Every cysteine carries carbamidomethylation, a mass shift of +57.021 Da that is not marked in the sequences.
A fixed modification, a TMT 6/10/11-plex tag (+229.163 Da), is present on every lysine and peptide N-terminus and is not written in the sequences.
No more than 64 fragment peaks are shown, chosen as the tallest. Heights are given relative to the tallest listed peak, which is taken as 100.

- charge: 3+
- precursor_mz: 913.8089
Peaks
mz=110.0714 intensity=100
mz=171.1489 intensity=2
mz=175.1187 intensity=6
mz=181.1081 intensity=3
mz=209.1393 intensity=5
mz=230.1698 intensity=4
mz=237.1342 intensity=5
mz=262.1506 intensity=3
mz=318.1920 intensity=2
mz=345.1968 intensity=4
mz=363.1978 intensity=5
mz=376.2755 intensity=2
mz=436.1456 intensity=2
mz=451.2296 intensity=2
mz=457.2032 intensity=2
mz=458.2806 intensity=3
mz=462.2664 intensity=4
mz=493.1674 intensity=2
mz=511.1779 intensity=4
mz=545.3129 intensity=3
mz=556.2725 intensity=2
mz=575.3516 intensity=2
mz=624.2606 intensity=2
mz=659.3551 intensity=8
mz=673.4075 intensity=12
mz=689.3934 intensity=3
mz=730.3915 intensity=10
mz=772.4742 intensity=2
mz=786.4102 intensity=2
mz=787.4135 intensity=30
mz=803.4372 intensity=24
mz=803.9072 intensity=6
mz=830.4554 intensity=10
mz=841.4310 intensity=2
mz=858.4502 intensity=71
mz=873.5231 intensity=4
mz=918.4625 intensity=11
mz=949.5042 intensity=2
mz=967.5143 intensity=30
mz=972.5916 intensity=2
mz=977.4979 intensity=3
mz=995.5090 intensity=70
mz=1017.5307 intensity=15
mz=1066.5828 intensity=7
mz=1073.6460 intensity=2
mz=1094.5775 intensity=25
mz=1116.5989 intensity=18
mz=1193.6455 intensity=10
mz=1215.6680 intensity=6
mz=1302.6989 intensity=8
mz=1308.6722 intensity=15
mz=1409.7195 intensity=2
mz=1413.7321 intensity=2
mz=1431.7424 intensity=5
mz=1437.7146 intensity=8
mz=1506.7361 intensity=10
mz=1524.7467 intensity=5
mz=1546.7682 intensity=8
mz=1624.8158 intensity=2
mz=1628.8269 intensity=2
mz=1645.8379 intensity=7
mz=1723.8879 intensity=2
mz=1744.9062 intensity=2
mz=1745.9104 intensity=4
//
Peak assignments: 175.12 -> y1 +R, 262.15 -> y2 +S, 363.20 -> y3 +T, 462.27 -> y4 +V, 575.35 -> y5 +I, 689.39 -> y6 +N, 803.44 -> y7 +N, 918.46 -> y8 +D, 1017.53 -> y9 +V, 1116.60 -> y10 +V, 1215.67 -> y11 +V, 1302.70 -> y12 +S, 1431.74 -> y13 +E, 1546.77 -> y14 +D, 1645.84 -> y15 +V, 1744.91 -> y16 +V, 345.20 -> b1 +D, 458.28 -> b2 +L, 545.31 -> b3 +S, 659.36 -> b4 +N, 730.39 -> b5 +A, 787.41 -> b6 +G, 858.45 -> b7 +A, 995.51 -> b8 +H, 1094.58 -> b9 +V, 1193.65 -> b10 +V, 1308.67 -> b11 +D, 1437.71 -> b12 +E, 1524.75 -> b13 +S, 786.41 -> y7-17, 1413.73 -> y13-18, 841.43 -> b7-17, 977.50 -> b8-18, 1506.74 -> b13-18, 830.46 -> a7, 967.51 -> a8, 1066.58 -> a9, 1409.72 -> a12, 209.14 -> internal HV-28, 237.13 -> internal HV, 451.23 -> internal HVVD, 457.20 -> internal DNNI, 110.07 -> imm. H, 230.17 -> whole tag
Suggested sequence: DLSNAGAHVVDESVVVDNNIVTSR - 0.99
Modified residues: only the fixed ones; Chemical formula: C112[13C]4H192N33[15N]O42; Monoisotopic mass: 2738.4038 Da; Precursor mass error: +0.4 ppm; Backbone bonds with an ion: 23 of 23; Protein: Uncharacterized protein SAV1875 (SAV1875, P0A0K0); Protein's organism: Staphylococcus aureus; Neutral mass: 2738.405 Da; Stretches of unproven order: none

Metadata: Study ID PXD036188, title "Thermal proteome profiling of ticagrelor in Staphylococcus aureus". In terms of species, the sample is from Staphylococcus aureus. Conditions of this sample: tmt mix: ticagrelor doses and temperatures (2D thermal proteome profiling). Digestion: trypsin. Data acquired on Q Exactive.